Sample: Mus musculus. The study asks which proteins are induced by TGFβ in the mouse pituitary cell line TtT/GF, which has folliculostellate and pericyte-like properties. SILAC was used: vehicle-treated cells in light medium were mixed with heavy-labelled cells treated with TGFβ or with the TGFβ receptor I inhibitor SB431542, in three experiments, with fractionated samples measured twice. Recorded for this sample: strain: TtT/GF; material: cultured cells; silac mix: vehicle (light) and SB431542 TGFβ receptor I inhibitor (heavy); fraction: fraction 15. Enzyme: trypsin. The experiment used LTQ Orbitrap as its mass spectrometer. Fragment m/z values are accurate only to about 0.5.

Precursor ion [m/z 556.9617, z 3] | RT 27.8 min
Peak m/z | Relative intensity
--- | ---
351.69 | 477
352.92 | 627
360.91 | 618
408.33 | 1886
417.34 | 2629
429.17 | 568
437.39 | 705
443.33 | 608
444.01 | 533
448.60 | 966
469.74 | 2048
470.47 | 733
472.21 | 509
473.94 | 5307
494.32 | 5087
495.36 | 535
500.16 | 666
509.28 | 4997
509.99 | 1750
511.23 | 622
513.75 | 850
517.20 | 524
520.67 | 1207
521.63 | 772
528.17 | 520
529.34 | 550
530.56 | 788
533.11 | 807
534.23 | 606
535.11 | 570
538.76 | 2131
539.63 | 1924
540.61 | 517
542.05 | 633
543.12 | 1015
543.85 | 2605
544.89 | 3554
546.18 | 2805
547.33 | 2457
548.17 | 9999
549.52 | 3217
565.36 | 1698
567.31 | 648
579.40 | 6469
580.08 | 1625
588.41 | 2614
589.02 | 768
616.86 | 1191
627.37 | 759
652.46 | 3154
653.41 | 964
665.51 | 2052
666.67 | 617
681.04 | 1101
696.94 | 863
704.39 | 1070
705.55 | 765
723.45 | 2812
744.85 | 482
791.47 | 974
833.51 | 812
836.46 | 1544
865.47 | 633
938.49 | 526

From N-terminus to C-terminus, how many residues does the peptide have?
The peptide is 15 residues long.

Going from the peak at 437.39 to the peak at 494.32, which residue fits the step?
Difference 56.93, in line with glycine (G) (residue mass 57.02).

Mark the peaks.
437.39 = y3, 494.32 = y4, 565.36 = y5, 652.46 = y6, 723.45 = y7, 836.46 = y8, 833.51 = b7, 417.34 = b7++, 473.94 = b8++, 509.28 = b9++, 588.41 = b11++, 616.86 = b12++, 681.04 = b13++, 665.51 = y12-H2O++, 408.33 = b7-H2O++, 543.85 = b10-H2O++, 579.40 = b11-H2O++, 495.36 = y4 isotope, 653.41 = y6 isotope

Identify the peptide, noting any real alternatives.
HALHC(cam)TILASAGQQR(+6) (prob. 0.99)

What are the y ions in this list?
y3, y4, y5, y6, y7 and y8.

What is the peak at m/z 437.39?
Identity of m/z 437.39: y3 - the last 3 residues (QQR), charge 1+.

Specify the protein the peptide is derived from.
COP9 signalosome complex subunit 4 (Cops4, O88544), residues 228 to 242.